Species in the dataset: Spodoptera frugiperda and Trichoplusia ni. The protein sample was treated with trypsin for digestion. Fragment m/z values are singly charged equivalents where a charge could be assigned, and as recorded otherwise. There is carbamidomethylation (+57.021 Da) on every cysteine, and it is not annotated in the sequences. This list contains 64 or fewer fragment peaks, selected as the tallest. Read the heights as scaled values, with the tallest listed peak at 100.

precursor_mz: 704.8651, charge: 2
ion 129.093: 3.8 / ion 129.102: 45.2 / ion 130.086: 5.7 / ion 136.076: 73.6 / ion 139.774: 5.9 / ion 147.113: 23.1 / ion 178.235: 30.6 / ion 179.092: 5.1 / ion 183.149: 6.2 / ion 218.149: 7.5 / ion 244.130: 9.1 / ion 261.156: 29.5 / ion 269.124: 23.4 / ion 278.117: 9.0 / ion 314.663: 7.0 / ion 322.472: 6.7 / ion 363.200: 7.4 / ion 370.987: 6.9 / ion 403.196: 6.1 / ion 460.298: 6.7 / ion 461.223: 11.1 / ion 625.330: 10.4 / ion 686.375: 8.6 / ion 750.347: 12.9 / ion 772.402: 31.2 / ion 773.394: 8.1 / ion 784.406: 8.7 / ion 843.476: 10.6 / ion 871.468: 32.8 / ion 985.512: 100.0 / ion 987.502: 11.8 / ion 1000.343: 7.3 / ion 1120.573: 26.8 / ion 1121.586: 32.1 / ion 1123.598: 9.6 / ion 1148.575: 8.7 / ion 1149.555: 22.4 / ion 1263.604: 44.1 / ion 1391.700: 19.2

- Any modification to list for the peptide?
  Nope.

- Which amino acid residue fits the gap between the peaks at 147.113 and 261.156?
  The gap amounts to 114.043; the matching residue is asparagine (N) at residue mass 114.043.

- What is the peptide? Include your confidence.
  ERPIEFVNYNK
Conf.: 99%

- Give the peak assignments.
  129.102	y1-H2O
130.086	y1-NH3
136.076	imm(Y)
147.113	y1
244.130	y2-NH3
261.156	y2
269.124	b2-NH3
625.330	b5
772.402	b6
784.406	y6
843.476	a7
871.468	b7
985.512	b8
1120.573	a9
1148.575	b9

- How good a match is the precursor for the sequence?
  Theoretical m/z 704.8646; mass error +0.7 ppm.